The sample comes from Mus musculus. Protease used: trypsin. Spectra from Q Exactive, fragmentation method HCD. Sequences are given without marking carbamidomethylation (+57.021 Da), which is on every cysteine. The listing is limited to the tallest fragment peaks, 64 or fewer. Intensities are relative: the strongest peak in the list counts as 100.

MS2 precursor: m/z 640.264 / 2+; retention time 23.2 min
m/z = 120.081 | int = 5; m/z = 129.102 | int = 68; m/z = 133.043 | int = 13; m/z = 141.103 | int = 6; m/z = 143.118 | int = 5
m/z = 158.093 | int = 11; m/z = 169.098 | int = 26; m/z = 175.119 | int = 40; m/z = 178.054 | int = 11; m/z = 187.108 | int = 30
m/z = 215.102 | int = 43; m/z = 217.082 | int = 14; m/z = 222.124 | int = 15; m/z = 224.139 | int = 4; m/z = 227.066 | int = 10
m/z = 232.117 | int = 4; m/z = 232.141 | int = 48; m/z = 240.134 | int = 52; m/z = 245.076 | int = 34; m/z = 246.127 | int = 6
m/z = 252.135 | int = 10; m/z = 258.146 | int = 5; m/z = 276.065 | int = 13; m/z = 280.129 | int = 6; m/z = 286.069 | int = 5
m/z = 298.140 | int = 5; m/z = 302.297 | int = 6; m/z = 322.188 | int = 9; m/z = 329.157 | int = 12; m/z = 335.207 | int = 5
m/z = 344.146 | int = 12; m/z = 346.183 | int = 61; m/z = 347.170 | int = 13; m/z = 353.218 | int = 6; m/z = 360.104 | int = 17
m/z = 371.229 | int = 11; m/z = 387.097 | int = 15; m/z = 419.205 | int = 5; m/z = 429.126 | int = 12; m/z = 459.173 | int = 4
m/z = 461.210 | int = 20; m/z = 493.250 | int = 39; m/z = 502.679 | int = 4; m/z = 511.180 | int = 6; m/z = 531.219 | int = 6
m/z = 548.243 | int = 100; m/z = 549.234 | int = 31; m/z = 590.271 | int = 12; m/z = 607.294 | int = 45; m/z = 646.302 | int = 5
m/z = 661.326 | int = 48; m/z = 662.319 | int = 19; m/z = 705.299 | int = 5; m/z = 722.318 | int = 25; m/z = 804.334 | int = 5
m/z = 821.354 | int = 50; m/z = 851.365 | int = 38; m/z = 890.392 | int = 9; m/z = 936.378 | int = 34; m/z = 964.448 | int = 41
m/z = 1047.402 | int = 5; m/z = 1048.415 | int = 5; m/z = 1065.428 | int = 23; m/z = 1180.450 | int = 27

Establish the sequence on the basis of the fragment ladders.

The precursor at m/z 640.264 with charge 2+ has a neutral mass of 1278.513 Da.

y ladder as read from the C-terminus, with water plus a proton (19.018) as the base:
y1 175.119: +156.101 = R
y2 232.141: +57.022 = G
y3 346.183: +114.042 = N
y4 461.210: +115.027 = D
y5 548.243: +87.033 = S
y6 661.326: +113.083 = L/I
y7 821.354: +160.028 = C(+57.02)
y8 936.378: +115.024 = D
y9 1065.428: +129.050 = E
y10 1180.450: +115.022 = D
The last y ion falls 99.07 short of MH+, which corresponds to V

b ions: N-terminus first, starting mass one proton (1.007):
b2 215.102: +214.095 = a gap that fits D + V (order open)
b3 344.146: +129.044 = E
b4 459.173: +115.027 = D

The matched peptide is VDEDCISDNGR, calculated mass 1278.515 Da. Telling L from I takes more than these masses.

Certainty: 99%
Fragment matches: 133.04 immonium C(cam) | 158.09 y1-NH3 | 175.12 y1 | 187.11 a2 | 215.10 b2 | 217.08 DE-CO internal | 227.07 DE-H2O internal | 232.14 y2 | 245.08 DE internal | 276.07 DC internal | 329.16 y3-NH3 | 344.15 b3 | 346.18 y3 | 360.10 DED internal | 459.17 b4 | 461.21 y4 | 531.22 y5-NH3 | 548.24 y5 | 661.33 y6 | 804.33 y7-NH3 | 821.35 y7 | 936.38 y8 | 1065.43 y9 | 1180.45 y10